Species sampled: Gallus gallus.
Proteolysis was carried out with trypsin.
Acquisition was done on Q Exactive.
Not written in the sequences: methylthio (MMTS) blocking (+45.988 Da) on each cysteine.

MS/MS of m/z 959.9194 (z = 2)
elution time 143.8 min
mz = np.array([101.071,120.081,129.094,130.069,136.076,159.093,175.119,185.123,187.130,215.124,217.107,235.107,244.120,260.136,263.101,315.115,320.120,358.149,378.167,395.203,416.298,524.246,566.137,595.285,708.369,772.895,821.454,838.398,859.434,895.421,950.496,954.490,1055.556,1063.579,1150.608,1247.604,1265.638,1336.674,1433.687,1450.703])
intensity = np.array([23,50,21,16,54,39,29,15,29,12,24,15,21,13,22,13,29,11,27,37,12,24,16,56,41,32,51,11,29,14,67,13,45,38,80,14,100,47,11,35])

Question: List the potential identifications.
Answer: FDGCNADSLELLAEGYR
Assignment confidence: very strong
Lower-ranked matches: none

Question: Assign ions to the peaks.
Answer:
y1 175.119
y3 395.203
y4 524.246
y5 595.285
y6 708.369
y7 821.454
y8 950.496
y9 1063.579
y10 1150.608
y11 1265.638
y12 1336.674
y13 1450.703
b2 263.101
b3 320.120
y13-NH3 1433.687
b5-NH3 566.137
a2 235.107
imm(F) 120.081
imm(Y) 136.076

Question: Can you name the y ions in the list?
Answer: y1, y3, y4, y5, y6, y7, y8, y9, y10, y11, y12 and y13.